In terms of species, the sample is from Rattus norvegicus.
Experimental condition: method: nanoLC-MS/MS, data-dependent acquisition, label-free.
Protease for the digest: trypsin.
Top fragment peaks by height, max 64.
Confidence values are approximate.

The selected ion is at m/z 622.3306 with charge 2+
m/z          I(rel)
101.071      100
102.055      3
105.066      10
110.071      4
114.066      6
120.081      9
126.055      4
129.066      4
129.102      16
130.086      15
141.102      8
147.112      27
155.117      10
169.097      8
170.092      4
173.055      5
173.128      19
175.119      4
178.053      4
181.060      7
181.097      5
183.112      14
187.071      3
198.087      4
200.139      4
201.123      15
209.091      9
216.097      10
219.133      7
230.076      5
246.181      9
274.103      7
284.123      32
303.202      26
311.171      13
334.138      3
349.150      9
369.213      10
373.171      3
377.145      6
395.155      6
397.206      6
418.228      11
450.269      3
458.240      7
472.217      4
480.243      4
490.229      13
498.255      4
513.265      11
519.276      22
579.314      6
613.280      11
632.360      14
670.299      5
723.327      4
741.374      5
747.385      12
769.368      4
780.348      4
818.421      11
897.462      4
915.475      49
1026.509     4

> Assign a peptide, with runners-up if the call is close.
{"LSQPADITDGVK": 0.99}

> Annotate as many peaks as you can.
y1	147.112
y2	246.181
y3	303.202
y4	418.228
y5	519.276
y6	632.360
y7	747.385
y8	818.421
y9	915.475
y9(2+)	458.240
b2	201.123
y1-H2O	129.102
y1-NH3	130.086
y9-H2O	897.462
y10-NH3	1026.509
y10-H2O(2+)	513.265
b2-H2O	183.112
b3-H2O	311.171
b5-NH3	480.243
a2	173.128
int(PA-CO)	141.102
int(PA)	169.097
int(DG)	173.055
int(AD)	187.071
int(SQ-H2O)	198.087
int(SQ)	216.097
int(TDG)	274.103
int(PAD)	284.123
int(TDGV)	373.171
int(PADI)	397.206
int(PADIT)	498.255
int(PADITD)	613.280
Imm-Q	101.071

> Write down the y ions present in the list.
y1, y2, y3, y4, y5, y6, y7, y8 and y9.

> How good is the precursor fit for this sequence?
Theoretical m/z 622.3301; mass error +0.9 ppm.